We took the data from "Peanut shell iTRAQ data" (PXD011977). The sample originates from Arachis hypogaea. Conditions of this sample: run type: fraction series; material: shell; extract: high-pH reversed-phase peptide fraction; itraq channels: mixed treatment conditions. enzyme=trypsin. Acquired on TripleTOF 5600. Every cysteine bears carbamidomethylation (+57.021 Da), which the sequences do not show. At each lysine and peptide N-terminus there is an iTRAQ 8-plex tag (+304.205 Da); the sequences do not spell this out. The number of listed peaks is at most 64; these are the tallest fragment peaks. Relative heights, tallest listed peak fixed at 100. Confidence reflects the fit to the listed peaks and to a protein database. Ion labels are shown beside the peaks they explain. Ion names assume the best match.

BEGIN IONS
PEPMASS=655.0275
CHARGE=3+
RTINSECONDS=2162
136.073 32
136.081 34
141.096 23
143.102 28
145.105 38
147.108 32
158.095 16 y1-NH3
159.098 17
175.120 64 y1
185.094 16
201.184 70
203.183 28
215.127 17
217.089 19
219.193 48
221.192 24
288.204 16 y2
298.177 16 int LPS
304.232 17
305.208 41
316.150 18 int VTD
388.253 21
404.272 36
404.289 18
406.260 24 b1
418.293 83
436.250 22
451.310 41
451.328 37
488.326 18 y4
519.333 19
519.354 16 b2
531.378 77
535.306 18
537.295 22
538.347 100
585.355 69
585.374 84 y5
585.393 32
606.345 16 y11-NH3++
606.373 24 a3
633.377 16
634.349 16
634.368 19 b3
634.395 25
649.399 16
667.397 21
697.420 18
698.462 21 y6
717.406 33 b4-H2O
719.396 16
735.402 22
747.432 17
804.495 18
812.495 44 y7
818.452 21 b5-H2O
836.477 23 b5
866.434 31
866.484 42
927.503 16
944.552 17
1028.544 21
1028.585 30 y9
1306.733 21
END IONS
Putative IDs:
- TIDTTVTDNLPSIIR, 0.99
Explained intensity: 26% | Cleavages seen: 11 of 14 | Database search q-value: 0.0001